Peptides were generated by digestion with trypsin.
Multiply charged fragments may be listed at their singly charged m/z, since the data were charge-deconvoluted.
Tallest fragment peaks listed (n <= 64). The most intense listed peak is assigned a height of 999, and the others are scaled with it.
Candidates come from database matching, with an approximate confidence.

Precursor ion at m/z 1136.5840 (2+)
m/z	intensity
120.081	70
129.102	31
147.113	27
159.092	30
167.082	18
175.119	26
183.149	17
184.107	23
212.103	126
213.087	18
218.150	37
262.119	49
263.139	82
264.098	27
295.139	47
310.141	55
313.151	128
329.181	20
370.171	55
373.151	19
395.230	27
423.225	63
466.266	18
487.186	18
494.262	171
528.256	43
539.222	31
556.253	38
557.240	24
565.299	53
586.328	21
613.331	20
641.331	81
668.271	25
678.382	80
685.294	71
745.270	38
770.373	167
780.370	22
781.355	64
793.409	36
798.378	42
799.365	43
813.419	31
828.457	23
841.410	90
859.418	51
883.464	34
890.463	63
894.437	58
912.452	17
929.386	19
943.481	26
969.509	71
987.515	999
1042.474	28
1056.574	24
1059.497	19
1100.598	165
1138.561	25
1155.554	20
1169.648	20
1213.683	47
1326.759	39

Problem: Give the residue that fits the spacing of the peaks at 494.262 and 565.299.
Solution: Subtraction gives 71.037, which matches the residue mass of alanine (A) (71.037).

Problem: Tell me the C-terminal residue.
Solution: K, lysine.

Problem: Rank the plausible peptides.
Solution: FNPNTGWELIIPPDLAFEAK
Assignment confidence: 99%

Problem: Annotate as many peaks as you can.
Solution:
immonium F: 120.081
y(1)-H2O: 129.102
y(1): 147.113
immonium W: 159.092
int(NP-CO): 184.107
int(NP): 212.103
int(PD): 213.087
y(2): 218.150
b(2): 262.119
int(PNT-H2O): 295.139
int(PPD): 310.141
int(PNT): 313.151
y(3)-H2O: 329.181
int(PNTG): 370.171
int(GWE): 373.151
int(IPPD): 423.225
y(4): 494.262
b(5)-H2O: 556.253
b(5)-NH3: 557.240
y(5): 565.299
int(PPDLAF): 641.331
y(6): 678.382
int(PNTGWE): 685.294
y(7): 793.409
y(8): 890.463
b(8)-NH3: 929.386
y(9)-H2O: 969.509
y(9): 987.515
b(9): 1059.497
y(10): 1100.598
b(10)-NH3: 1155.554
y(11): 1213.683
y(12): 1326.759